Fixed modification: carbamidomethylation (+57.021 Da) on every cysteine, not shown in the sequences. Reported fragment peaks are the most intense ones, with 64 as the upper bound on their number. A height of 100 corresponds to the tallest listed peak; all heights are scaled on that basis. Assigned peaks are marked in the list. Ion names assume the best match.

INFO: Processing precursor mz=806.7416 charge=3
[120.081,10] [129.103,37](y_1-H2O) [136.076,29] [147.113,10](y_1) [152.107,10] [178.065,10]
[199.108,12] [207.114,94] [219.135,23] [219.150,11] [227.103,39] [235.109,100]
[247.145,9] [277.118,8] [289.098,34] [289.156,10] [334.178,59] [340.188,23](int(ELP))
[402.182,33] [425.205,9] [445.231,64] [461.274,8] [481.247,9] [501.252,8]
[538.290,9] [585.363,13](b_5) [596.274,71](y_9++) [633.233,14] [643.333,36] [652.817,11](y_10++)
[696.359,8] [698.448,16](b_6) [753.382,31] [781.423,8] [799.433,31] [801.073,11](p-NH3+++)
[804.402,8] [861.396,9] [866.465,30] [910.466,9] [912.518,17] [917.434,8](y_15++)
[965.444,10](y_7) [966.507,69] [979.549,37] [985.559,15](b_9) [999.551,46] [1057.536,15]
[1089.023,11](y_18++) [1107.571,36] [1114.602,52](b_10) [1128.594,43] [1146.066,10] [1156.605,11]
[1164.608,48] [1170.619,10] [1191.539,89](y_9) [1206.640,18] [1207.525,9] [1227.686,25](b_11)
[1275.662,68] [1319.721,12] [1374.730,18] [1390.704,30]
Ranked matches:
1. KLTEIIGTEELPEDEWEKMK, very likely, 90%
Modifications: none; Chemical formula: C107H172N24O37S; Monoisotopic mass: 2417.2036 Da; Bonds covered: 8 of 19; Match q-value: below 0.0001; Observed mass: 2417.203 Da
Likely also present: DSGCNVIIGLYEGSK, charge 2, m/z 806.39; its peaks: b_6 633.23, y_6 696.36, y_7 753.38, y_8 866.47, y_9 979.55

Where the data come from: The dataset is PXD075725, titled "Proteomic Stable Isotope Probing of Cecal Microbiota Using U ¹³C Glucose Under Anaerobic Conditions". Sample details: organism: mouse cecal microbiota; treatment: 100% U-13C glucose labelling; medium: deoxygenated M9 medium with 0.3 g/L sodium thioglycolate; setting: anaerobic incubation. Enzyme: trypsin. Peptides were fragmented with HCD and the spectra were recorded on Orbitrap Fusion Lumos.